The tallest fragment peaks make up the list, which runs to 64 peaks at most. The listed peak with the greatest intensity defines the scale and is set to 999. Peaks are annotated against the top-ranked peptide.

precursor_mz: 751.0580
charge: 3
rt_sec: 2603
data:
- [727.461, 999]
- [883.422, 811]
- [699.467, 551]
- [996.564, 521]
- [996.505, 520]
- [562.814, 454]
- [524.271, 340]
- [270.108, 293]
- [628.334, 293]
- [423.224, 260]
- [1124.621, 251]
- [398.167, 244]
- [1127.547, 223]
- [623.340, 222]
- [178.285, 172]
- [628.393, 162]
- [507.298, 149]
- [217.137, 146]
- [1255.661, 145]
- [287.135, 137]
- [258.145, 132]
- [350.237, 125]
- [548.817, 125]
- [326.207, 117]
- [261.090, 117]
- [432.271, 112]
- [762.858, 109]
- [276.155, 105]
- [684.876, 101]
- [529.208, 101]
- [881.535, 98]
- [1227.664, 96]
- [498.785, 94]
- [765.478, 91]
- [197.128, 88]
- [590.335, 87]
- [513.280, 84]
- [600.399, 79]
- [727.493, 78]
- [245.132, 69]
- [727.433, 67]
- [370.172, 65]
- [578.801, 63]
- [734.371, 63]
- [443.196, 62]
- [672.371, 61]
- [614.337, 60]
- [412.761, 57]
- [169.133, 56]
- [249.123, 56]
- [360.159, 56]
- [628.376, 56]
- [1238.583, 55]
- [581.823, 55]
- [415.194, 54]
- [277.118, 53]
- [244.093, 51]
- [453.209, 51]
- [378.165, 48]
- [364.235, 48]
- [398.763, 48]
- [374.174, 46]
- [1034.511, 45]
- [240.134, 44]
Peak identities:
b6	727.461
y7	883.422
a6	699.467
b9	996.564
y8	996.505
b10^2	562.814
y4	524.271
int(PGD)	270.108
b11^2	628.334
y3	423.224
b10	1124.621
int(PGDQ)	398.167
y9	1127.547
y5	623.340
b5	628.393
int(MI-CO)	217.137
b11	1255.661
y2-H2O	258.145
int(ME)	261.090
b3	432.271
y13^2	762.858
y2	276.155
b12^2	684.876
int(PGDQM)	529.208
b8	881.535
a11	1227.664
b9^2	498.785
int(PV)	197.128
a5	600.399
int(MI)	245.132
y6-H2O	734.371
b7^2	412.761
int(PV-CO)	169.133
int(TF)	249.123
int(MEV)	360.159
y10-NH3	1238.583
int(FE)	277.118
int(DQ)	244.093
int(TFE)	378.165
b6^2	364.235
int(IME)	374.174
Peptide call: FKRPVVPGDQMIMEVTFEK
Match probability: 0.99
Close rivals: n/a
Modified residues: none
Formula: C102H163N25O28S2
Calculated monoisotopic mass: 2250.1541 Da
Precursor mass error: -0.8 ppm
Share of listed intensity explained: 81%
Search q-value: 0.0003

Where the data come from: Taxon: Escherichia coli. Proteins were cut into peptides with trypsin. Analysis was carried out on Orbitrap Fusion Lumos.